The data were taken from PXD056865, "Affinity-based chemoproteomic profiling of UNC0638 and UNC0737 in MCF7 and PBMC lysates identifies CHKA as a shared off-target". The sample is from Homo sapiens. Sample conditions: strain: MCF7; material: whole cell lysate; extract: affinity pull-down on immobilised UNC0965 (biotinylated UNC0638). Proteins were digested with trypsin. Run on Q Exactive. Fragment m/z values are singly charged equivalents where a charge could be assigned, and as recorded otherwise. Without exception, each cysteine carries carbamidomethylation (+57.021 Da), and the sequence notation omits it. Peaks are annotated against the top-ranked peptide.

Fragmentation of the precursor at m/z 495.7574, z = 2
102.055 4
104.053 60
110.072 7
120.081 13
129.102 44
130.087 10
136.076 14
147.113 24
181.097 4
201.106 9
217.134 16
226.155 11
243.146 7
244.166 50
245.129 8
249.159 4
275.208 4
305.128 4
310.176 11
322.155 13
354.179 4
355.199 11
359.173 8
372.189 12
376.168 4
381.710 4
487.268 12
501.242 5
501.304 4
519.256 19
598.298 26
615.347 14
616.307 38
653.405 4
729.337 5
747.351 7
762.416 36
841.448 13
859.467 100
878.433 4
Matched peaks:
immonium E: 102.055
immonium M: 104.053
immonium F: 120.081
y1-H2O: 129.102
y1-NH3: 130.087
y1: 147.113
a2: 201.106
int PF-CO: 217.134
y2-H2O: 226.155
int NK: 243.146
y2: 244.166
int PF: 245.129
int NKE-H2O: 354.179
y3-H2O: 355.199
int PFN: 359.173
int NKE: 372.189
b3: 376.168
y6++: 381.710
int PFNK: 487.268
y4: 501.304
int FNKE: 519.256
y5: 615.347
int PFNKE: 616.307
b6-H2O: 729.337
b6: 747.351
y6: 762.416
y7: 859.467
Best candidate: MPFNKEPK
Assignment confidence: 0.99
Other candidates: none
Calculated mass: 989.5004 Da; Precursor mass error: -0.2 ppm; Matched intensity: 82%; Backbone bonds with an ion: 6 of 7; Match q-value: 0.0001; Protein: Choline kinase alpha (CHKA, P35790); Protein positions: 240-247; Order not shown by the fragments: K5-E6